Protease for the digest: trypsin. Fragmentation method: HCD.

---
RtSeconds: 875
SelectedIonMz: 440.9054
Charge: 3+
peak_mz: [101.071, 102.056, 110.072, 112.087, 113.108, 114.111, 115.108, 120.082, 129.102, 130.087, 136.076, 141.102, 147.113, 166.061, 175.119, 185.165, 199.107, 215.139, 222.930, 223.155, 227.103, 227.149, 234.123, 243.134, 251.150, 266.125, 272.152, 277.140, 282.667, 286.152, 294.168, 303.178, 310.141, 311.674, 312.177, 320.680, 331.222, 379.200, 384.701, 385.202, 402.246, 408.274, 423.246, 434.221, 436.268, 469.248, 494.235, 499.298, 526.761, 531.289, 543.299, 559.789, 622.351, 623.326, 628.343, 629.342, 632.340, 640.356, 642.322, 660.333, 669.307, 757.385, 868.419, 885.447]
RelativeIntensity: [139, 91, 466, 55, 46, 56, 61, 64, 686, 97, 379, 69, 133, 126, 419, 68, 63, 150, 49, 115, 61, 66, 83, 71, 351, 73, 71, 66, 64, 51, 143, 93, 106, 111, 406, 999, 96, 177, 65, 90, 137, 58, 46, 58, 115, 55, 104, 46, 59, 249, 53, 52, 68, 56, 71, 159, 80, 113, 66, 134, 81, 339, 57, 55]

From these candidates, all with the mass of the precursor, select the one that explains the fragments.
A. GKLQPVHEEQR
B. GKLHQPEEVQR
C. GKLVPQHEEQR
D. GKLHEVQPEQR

Candidate B. Ion matches (b and y): 3 for A, 11 for B, 3 for C and 5 for D.

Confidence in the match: confident
Interpreted peaks: 110.072: immonium H; 175.119: y1; 757.385: y6; 531.289: y4; 379.200: y6++; 101.071: immonium Q; 402.246: y3; 660.333: y5; 436.268: b4; 303.178: y2; 102.056: immonium E; 632.340: y10++; 141.102: b3-H2O++; 642.322: y5-H2O; 282.667: b5++; 408.274: a4; 434.221: y7-H2O++; 868.419: y7-NH3; 885.447: y7; 112.087: immonium R-NH3; 559.789: y9-NH3++; 286.152: y2-NH3